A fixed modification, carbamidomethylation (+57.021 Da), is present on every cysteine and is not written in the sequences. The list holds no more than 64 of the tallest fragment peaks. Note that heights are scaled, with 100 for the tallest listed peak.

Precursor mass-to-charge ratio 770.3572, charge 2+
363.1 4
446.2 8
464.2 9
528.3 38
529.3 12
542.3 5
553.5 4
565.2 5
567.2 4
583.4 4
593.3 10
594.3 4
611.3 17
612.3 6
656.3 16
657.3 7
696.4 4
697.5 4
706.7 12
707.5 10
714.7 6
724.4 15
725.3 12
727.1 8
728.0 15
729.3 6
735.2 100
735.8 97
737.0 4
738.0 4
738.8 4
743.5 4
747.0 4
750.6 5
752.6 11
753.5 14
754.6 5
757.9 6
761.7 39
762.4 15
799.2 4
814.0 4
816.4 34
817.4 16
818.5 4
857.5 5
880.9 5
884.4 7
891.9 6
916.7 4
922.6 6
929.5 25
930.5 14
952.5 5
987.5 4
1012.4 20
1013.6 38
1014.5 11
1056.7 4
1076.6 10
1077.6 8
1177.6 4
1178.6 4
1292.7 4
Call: [Gln->pyro-Glu]-QHNTFICQPQQR
Certainty: almost certain
Lower-ranked matches: none in contention
Modifications: cyclisation to pyroglutamate on the N-terminus
Chemical formula: C65H98N22O20S
Intensity explained: 41%
Protein: HotDog ACOT-type domain-containing protein (CHLRE_01g037350v5, A0A2K3E750)
Position in protein: 372-383
Organism: Chlamydomonas reinhardtii
Measured neutral mass: 1538.700 Da
Order taken from the database: Q1-N3, P9-R12
What each peak is: 761.7 (p-H2O(2+)) | 528.3 (y4) | 816.4 (y6) | 929.5 (y7) | 1012.4 (b8) | 611.3 (b5) | 817.4 (y6 iso1) | 656.3 (y5) | 724.4 (b6) | 930.5 (y7 iso1) | 529.3 (y4 iso1) | 593.3 (b5-H2O) | 1076.6 (y8) | 464.2 (b4) | 1077.6 (y8 iso1) | 446.2 (b4-H2O) | 884.4 (b7) | 657.3 (y5 iso1) | 612.3 (b5 iso1) | 1177.6 (y9) | 363.1 (b3) | 583.4 (a5) | 696.4 (a6)

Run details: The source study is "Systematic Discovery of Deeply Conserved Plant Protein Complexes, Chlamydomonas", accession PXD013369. Taxonomy: Chlamydomonas reinhardtii. Sample details: run type: fraction series; strain: UTEX 2337 (cell wall-less); material: whole cells; extract: nuclear extract (CelLytic PN kit); method: size exclusion fractionation (BioSep-SEC-s4000), Orbitrap Fusion; fraction: 27. Cleaved with trypsin. Expect fragment mass errors of up to 0.5 m/z.